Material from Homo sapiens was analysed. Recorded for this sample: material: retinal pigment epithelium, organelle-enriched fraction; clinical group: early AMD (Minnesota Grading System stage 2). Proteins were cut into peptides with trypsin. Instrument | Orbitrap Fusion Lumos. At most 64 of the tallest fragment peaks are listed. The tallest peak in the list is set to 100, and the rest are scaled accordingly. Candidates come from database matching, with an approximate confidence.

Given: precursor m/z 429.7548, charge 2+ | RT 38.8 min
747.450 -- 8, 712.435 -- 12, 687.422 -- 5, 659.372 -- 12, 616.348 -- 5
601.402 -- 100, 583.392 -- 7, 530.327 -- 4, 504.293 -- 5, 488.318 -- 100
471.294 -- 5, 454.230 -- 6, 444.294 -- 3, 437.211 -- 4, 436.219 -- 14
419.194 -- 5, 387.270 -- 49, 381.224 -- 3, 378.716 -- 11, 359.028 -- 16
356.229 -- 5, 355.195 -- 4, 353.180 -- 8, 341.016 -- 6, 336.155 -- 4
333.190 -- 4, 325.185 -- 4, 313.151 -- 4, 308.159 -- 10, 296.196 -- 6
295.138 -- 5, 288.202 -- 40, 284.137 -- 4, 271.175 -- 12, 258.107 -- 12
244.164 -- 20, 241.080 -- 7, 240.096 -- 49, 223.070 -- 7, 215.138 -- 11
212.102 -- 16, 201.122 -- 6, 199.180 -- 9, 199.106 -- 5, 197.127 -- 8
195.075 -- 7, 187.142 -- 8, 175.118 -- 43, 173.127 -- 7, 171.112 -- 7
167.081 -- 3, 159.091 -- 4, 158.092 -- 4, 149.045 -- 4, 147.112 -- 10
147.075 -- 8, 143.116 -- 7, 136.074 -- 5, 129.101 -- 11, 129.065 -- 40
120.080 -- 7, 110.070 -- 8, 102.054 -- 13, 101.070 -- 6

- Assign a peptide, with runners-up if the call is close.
  EQLTVIR, 99%

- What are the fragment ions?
  101.070  imm Q
102.054  a1+
158.092  y1-NH3+
173.127  TV-CO internal
175.118  y1+
187.142  LT-CO internal
197.127  LT-H2O internal
201.122  TV internal
215.138  LT internal
240.096  b2-H2O+
241.080  b2-NH3+
258.107  b2+
271.175  y2-NH3+
288.202  y2+
353.180  b3-H2O+
356.229  y6-H2O++
387.270  y3+
454.230  b4-H2O+
471.294  y4-NH3+
488.318  y4+
583.392  y5-H2O+
601.402  y5+
712.435  y6-NH3+

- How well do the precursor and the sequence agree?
  Theory gives m/z 429.7558; the error is then -2.3 ppm.

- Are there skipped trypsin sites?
  No missed cleavages.

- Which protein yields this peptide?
  Cadherin-3 (CDH3, P22223), residues 628 to 634.

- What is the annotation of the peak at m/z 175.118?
  m/z 175.118 is assigned as y1+, that is, the last residue (R), charge 1+.